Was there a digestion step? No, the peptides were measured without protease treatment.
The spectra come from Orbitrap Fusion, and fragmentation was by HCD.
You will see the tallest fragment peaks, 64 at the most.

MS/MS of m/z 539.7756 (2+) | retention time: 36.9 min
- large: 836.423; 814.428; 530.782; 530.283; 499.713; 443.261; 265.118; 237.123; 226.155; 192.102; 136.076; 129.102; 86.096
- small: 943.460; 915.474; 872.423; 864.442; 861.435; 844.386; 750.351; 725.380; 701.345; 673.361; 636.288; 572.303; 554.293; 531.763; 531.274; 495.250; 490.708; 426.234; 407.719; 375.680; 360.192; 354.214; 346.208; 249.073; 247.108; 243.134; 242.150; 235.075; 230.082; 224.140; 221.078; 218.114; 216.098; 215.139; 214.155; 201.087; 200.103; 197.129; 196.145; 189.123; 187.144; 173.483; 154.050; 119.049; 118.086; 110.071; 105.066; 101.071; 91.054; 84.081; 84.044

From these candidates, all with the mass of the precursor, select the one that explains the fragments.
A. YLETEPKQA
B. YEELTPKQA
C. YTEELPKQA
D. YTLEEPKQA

D
Matched b and y ions: 9 for A, 7 for B, 10 for C and 12 for D.

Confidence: 99%
Assigned peaks: 218.114 is y2; 346.208 is y3; 443.261 is y4; 572.303 is y5; 701.345 is y6; 814.428 is y7; 407.719 is y7^2; 915.474 is y8; 265.118 is b2; 636.288 is b5; 861.435 is b7; 495.250 is b8^2; 200.103 is y2-18; 201.087 is y2-17; 426.234 is y4-17; 554.293 is y5-18; 247.108 is b2-18; 360.192 is b3-18; 237.123 is a2; 187.144 is internal TL-28; 197.129 is internal TL-18; 215.139 is internal TL; 226.155 is internal PK; 243.134 is internal LE; 354.214 is internal PKQ; 84.044 is imm(E-18); 84.081 is imm(K-17); 86.096 is imm(L/I); 101.071 is imm(Q); 136.076 is imm(Y)